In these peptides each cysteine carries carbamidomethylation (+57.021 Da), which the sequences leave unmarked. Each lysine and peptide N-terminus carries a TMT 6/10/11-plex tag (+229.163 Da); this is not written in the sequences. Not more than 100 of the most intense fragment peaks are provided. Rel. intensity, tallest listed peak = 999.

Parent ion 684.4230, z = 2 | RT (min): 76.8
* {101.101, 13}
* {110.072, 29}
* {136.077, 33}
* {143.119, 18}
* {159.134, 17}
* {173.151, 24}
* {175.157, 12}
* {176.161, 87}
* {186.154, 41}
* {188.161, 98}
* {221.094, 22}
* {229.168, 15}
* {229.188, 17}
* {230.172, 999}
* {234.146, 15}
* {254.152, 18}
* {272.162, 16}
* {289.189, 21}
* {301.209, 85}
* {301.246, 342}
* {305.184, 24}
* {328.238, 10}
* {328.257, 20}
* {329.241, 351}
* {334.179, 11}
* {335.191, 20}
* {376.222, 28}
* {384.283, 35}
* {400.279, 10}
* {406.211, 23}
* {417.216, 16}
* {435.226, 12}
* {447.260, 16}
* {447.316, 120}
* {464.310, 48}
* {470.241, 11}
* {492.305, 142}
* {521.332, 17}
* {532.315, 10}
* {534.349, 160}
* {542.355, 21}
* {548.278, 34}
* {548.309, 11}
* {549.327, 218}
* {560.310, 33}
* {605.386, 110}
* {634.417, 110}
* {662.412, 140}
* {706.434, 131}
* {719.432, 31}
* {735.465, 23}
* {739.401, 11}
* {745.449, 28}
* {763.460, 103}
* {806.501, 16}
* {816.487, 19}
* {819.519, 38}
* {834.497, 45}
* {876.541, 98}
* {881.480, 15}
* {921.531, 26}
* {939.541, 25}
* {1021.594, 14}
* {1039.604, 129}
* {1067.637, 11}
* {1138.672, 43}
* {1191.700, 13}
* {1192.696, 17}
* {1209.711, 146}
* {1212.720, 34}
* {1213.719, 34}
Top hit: VYGLTASKA
Match confidence: confident, 99%
Could also be: none
Intensity explained: 75%
Backbone bonds with an ion: 7 of 8
Residues the ladder does not order: K8-A9
Labelled peaks: 230.172: intact tag | 329.241: b1 | 301.246: a1 | 549.327: b3 | 534.349: y3 | 492.305: b2 | 662.412: b4 | 706.434: y5 | 1039.604: y8 | 447.316: y2 | 605.386: y4 | 634.417: a4 | 763.460: b5 | 876.541: y7 | 464.310: a2 | 834.497: b6 | 819.519: y6 | 136.077: immonium Y | 745.449: b5-H2O | 921.531: b7 | 735.465: a5 | 221.094: internal-YG | 816.487: b6-H2O | 254.152: internal-GLT-H2O | 521.332: a3 | 272.162: internal-GLT | 806.501: a6 | 1021.594: y8-H2O | 435.226: internal-YGLT | 334.179: internal-YGL

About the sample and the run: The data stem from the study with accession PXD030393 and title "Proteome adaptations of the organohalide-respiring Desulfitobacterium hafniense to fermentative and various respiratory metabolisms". Organism: Desulfitobacterium hafniense DCB-2. Experimental condition: strain: DCB-2; material: cells; extract: OFF-Gel peptide fraction; fraction: 12. Proteins were proteolysed with trypsin. The instrument in this experiment was Orbitrap Fusion Lumos; ions were fragmented by HCD.